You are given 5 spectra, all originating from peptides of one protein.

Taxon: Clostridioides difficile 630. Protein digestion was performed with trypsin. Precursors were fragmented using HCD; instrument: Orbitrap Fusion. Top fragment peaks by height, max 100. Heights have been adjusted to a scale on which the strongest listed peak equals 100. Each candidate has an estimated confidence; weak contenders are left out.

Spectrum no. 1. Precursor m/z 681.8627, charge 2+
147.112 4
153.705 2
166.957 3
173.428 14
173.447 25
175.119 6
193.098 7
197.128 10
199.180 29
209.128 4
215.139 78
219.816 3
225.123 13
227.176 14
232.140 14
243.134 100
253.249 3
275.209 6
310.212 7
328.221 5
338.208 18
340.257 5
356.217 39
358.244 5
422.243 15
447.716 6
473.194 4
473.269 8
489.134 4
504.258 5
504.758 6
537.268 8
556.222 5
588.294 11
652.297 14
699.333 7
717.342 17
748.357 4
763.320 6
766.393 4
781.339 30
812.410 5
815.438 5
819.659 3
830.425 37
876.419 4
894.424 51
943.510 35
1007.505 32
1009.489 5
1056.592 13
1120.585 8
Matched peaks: {"147.11": "y1 +K", "275.21": "y2 +K", "422.24": "y3 +M(ox)", "537.27": "y4 +D", "652.30": "y5 +D", "781.34": "y6 +E", "894.42": "y7 +L", "447.72": "y7++", "1007.51": "y8 +I", "504.26": "y8++", "1120.59": "y9 +I", "243.13": "b2 +EL", "356.22": "b3 +I", "358.24": "y3-CH4SO", "473.27": "y4-CH4SO", "588.29": "y5-CH4SO", "717.34": "y6-CH4SO", "830.43": "y7-CH4SO", "876.42": "y7-H2O", "943.51": "y8-CH4SO", "1056.59": "y9-CH4SO", "225.12": "b2-H2O", "338.21": "b3-H2O", "215.14": "a2", "328.22": "a3", "199.18": "LI-CO internal", "227.18": "LI internal", "340.26": "LII internal", "504.76": "y8++ 13C"}
Putative peptide: ELIILEDDM(ox)KK (prob. 0.99)

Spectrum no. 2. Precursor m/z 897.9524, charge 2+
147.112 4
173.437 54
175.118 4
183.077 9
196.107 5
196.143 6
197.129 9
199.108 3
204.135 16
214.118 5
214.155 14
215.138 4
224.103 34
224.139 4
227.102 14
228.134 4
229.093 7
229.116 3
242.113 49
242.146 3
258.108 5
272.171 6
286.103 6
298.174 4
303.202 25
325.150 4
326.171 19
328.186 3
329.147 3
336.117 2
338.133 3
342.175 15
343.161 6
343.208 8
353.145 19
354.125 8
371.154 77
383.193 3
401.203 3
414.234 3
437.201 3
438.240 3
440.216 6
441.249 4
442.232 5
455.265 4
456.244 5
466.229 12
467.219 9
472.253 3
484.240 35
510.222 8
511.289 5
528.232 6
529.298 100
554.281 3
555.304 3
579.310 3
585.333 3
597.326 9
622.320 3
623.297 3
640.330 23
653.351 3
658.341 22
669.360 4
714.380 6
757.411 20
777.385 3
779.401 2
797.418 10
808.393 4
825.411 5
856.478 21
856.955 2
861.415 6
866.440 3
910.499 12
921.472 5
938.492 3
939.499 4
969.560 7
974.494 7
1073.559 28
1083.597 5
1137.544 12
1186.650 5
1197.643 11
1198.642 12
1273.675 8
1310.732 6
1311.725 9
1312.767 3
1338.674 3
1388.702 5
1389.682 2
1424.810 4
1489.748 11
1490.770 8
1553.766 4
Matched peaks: {"175.12": "y1 +R", "272.17": "y2 +P", "343.21": "y3 +A", "472.25": "y4 +E", "585.33": "y5 +I", "714.38": "y6 +E", "861.42": "y7 +M(ox)", "974.49": "y8 +L", "1137.54": "y9 +Y", "1553.77": "y13", "777.39": "y13++", "242.15": "b2 +QL", "658.34": "b6", "797.42": "y7-CH4SO", "910.50": "y8-CH4SO", "1073.56": "y9-CH4SO", "1186.65": "y10-CH4SO", "1273.68": "y11-CH4SO", "1388.70": "y12-CH4SO", "1489.75": "y13-CH4SO", "825.41": "y14-NH3++", "224.14": "b2-H2O", "326.17": "b3-NH3", "440.22": "b4-H2O", "528.23": "b5-NH3", "640.33": "b6-H2O", "214.16": "a2"}
Putative peptide: QLTDSIYLM(ox)EIEAPR (prob. 0.99)

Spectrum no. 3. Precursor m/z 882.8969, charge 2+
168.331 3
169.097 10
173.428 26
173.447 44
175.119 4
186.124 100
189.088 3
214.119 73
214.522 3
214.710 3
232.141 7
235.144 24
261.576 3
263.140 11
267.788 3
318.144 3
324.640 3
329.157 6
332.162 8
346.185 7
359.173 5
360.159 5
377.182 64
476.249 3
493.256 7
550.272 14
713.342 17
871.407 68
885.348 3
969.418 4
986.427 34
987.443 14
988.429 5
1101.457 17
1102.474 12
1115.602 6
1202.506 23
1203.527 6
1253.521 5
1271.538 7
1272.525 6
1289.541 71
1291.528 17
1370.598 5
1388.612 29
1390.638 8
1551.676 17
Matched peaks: {"175.12": "y1 +R", "232.14": "y2 +G", "346.19": "y3 +N", "493.26": "y4 +F", "550.27": "y5 +G", "713.34": "y6 +Y", "871.41": "y8 +GT", "986.43": "y9 +D", "1101.46": "y10 +D", "1202.51": "y11 +T", "1289.54": "y12 +S", "1388.61": "y13 +V", "1551.68": "y14 +Y", "214.12": "b2 +NV", "377.18": "b3 +Y", "476.25": "b4 +V", "1272.53": "b12", "329.16": "y3-NH3", "969.42": "y9-NH3", "1271.54": "y12-H2O", "1370.60": "y13-H2O", "359.17": "b3-H2O", "360.16": "b3-NH3", "186.12": "a2", "189.09": "ST internal", "235.14": "VY-CO internal", "263.14": "VY internal"}
Putative peptide: NVYVSTDDGTYGFNGR (prob. 0.99)

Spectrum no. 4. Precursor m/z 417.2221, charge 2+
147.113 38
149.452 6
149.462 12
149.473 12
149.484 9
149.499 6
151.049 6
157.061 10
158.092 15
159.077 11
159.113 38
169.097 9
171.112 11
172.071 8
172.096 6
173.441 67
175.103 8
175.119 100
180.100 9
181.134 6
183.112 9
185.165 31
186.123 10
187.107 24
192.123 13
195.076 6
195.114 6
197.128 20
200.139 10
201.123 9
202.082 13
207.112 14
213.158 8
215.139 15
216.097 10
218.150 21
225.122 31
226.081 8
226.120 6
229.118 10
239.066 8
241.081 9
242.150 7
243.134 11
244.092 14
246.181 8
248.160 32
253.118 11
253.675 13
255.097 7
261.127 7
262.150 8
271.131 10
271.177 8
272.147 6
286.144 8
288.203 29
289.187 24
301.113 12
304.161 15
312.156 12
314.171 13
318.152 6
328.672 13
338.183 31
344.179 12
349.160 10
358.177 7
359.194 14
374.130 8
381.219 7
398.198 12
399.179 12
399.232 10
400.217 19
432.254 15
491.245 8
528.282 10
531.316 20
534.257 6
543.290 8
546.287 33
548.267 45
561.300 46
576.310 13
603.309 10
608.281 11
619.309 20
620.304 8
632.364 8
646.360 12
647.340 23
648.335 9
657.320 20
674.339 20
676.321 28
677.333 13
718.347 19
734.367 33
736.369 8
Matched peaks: {"147.11": "y1 +K", "248.16": "y2 +T", "491.25": "y4 +NE", "548.27": "y5 +G", "647.34": "y6 +V", "734.37": "y7 +S", "187.11": "b2 +VS", "359.19": "y3-H2O", "169.10": "b2-H2O", "159.11": "a2"}
Putative peptide: VSVGNETK (prob. 0.98)

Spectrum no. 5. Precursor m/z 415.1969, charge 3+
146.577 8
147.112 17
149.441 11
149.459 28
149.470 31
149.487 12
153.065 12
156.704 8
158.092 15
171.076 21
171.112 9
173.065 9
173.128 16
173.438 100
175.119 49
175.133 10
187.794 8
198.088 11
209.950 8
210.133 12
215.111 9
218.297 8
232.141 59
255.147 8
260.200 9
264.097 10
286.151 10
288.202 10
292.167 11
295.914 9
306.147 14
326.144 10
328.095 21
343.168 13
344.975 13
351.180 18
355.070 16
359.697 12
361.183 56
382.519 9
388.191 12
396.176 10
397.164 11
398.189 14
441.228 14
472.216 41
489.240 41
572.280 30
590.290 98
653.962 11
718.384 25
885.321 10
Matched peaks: {"175.12": "y1 +R", "232.14": "y2 +G", "361.18": "y3 +E", "489.24": "y4 +Q", "590.29": "y5 +T", "718.38": "y6 +K", "359.70": "y6++", "441.23": "y7++ +Y", "158.09": "y1-NH3", "215.11": "y2-NH3", "472.22": "y4-NH3", "572.28": "y5-H2O", "351.18": "y6-NH3++", "198.09": "b2-H2O", "292.17": "YK internal"}
Putative peptide: QSM(ox)YKTQEGR (prob. 0.99)

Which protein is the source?
Ferredoxin--NADP(+) reductase subunit alpha (CD630_15360, Q18C55).

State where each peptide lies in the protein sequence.
QLTDSIYLMEIEAPR (10-24), ELIILEDDMKK (145-155), NVYVSTDDGTYGFNGR (159-174), VSVGNETK (236-243), QSMYKTQEGR (266-275).

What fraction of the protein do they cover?
20% (60 of 297 residues).